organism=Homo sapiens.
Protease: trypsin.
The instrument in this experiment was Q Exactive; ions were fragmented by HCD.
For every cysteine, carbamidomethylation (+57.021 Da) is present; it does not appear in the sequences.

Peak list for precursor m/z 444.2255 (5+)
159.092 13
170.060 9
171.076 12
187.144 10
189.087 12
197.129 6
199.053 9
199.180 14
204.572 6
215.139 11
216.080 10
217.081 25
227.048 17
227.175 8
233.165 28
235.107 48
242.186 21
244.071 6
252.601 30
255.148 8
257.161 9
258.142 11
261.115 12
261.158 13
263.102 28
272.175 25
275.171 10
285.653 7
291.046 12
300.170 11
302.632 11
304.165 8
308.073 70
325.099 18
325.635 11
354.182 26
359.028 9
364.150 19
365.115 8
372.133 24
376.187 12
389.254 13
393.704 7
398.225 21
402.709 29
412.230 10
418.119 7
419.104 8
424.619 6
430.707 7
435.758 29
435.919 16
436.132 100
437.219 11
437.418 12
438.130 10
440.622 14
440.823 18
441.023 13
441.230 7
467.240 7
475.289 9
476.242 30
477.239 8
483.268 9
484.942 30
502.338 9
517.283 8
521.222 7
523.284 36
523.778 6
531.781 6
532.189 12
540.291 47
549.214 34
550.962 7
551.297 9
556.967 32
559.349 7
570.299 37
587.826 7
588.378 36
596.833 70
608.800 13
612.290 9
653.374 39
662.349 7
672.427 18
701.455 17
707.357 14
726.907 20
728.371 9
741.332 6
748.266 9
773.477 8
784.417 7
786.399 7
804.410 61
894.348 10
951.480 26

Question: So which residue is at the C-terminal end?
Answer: Lysine (K)

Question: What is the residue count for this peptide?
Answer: The peptide has 18 residues.

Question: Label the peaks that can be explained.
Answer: 187.144 [internal-LT-CO] | 189.087 [internal-TD-CO] | 197.129 [internal-LT-H2O] | 199.180 [internal-IL-CO] | 215.139 [internal-LT] | 217.081 [internal-TD] | 227.175 [internal-IL] | 233.165 [internal-FI-CO] | 235.107 [internal-DF-CO] | 242.186 [internal-LK] | 257.161 [y2-H2O] | 258.142 [y2-NH3] | 261.158 [internal-FI] | 263.102 [internal-DF] | 275.171 [y2] | 285.653 [y5++] | 308.073 [b2] | 354.182 [y6++] | 364.150 [internal-TDF] | 372.133 [b3-CH4SO] | 376.187 [internal-DFI] | 389.254 [internal-LKF] | 393.704 [y7-H2O++] | 398.225 [y10+++] | 402.709 [y7++] | 412.230 [y3] | 418.119 [b3-H2O] | 419.104 [b3-NH3] | 435.919 [y11+++] | 436.132 [b3] | 440.622 [precursor-H2O^5] | 440.823 [precursor-NH3^5] | 441.023 [precursor-NH3^5 iso1] | 467.240 [y8-H2O++] | 476.242 [y8++] | 483.268 [y4] | 484.942 [y12+++] | 502.338 [internal-FILK] | 521.222 [a4] | 523.284 [y13+++] | 531.781 [y9-NH3++] | 532.189 [b4-NH3] | 540.291 [y9++] | 549.214 [b4] | 556.967 [y14+++] | 570.299 [y5] | 587.826 [y10-H2O++] | 596.833 [y10++] | 653.374 [y11++] | 707.357 [y6] | 726.907 [y12++] | 748.266 [b6-NH3] | 784.417 [y13++] | 786.399 [y7-H2O] | 804.410 [y7] | 894.348 [b7-H2O] | 951.480 [y8]

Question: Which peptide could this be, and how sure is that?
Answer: CM[Oxidation]QLTDFILKFPHSAHQK (confident, 99%)